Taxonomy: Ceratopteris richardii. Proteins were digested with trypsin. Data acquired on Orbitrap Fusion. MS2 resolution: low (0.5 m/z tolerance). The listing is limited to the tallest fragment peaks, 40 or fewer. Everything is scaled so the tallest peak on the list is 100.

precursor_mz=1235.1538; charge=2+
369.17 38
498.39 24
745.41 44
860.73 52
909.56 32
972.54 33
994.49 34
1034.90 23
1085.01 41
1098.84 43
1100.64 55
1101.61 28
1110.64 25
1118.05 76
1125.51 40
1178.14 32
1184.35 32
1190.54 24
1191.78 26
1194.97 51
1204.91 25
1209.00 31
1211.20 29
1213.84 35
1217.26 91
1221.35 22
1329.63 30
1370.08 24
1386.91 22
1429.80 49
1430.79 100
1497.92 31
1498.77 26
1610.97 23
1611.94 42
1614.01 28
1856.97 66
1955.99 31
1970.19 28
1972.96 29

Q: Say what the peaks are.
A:
y3 369.17
y6 745.41
y8 972.54
y9 1100.64
y12 1429.80
y14 1614.01
y17 1856.97
y18 1970.19
b15 1497.92
b16 1610.97
b19 1972.96
b10-H2O 909.56
b19-NH3 1955.99
y9 iso1 1101.61
b15 iso1 1498.77

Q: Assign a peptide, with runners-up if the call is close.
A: LLADSLGGEALSLEQLNTFQPPR
ID confidence: near certain

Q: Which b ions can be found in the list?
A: b15, b16 and b19.